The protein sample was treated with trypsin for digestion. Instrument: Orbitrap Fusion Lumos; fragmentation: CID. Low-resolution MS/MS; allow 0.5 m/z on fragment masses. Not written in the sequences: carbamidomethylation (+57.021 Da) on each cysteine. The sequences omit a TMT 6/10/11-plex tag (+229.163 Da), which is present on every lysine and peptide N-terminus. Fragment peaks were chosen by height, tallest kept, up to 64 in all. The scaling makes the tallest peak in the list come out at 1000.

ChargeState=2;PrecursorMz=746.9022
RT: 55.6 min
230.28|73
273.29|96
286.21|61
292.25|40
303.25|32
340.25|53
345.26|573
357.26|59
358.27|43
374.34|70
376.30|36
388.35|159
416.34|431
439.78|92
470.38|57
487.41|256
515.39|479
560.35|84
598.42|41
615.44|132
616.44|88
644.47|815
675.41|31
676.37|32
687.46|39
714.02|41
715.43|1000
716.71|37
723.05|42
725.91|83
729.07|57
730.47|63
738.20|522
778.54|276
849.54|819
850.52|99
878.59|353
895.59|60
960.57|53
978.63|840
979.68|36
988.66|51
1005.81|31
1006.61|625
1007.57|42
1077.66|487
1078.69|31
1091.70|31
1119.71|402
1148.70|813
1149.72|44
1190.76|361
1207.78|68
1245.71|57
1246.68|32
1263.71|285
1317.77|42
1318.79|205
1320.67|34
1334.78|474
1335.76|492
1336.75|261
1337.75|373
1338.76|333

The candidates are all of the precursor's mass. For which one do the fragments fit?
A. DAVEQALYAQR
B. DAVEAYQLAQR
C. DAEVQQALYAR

B, namely DAVEAYQLAQR. Matched b and y ions by option: 13 for A, 19 for B and 7 for C.

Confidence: confident, 99%
Matched peaks: 715.43 is b5+; 978.63 is y8+; 849.54 is y7+; 644.47 is b4+; 1148.70 is y10+; 1006.61 is b7+; 345.26 is b1+; 738.20 is precursor-H2O++; 1077.66 is y9+; 515.39 is b3+; 416.34 is b2+; 1119.71 is b8+; 1190.76 is b9+; 878.59 is b6+; 778.54 is y6+; 487.41 is y4+ or a3+; 1318.79 is b10+; 388.35 is a2+; 615.44 is y5+; 850.52 is y7+ isotope; 374.34 is y3+; 286.21 is y2-NH3+; 357.26 is y3-NH3+; 470.38 is y4-NH3+; 960.57 is y8-H2O+; 988.66 is b7-H2O+; 1149.72 is y10+ isotope; 1007.57 is b7+ isotope; 598.42 is y5-NH3+; 687.46 is a5+; 979.68 is y8+ isotope; 303.25 is y2+; 1078.69 is y9+ isotope; 1091.70 is a8+